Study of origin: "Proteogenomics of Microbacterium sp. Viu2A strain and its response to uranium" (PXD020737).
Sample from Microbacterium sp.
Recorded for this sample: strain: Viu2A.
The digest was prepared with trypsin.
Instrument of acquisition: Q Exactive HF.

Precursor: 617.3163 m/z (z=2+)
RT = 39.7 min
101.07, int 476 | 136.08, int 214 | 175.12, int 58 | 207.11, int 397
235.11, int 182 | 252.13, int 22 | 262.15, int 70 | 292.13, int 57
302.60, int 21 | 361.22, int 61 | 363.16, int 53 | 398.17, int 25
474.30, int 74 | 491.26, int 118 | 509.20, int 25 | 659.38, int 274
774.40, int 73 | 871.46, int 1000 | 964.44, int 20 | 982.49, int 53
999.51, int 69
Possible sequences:
  AYQPDGQLVSR | 99%
Elemental formula: C53H84N16O18
Calculated mass: 1232.6149 Da
Error: +2.5 ppm
Share of listed intensity explained: 97%
Backbone bonds with an ion: 8 of 10
Neutral mass: 1232.618 Da
Residues whose order the peaks leave open: A1-Y2, G6-Q7
Fragment ions:
101.07: imm Q
136.08: imm Y
175.12: y1+
207.11: a2+
235.11: b2+
262.15: y2+
292.13: internal-YQ
361.22: y3+
363.16: b3+
398.17: internal-QPDG
474.30: y4+
491.26: y9-H2O++
659.38: y6+
774.40: y7+
871.46: y8+
982.49: y9-NH3+
999.51: y9+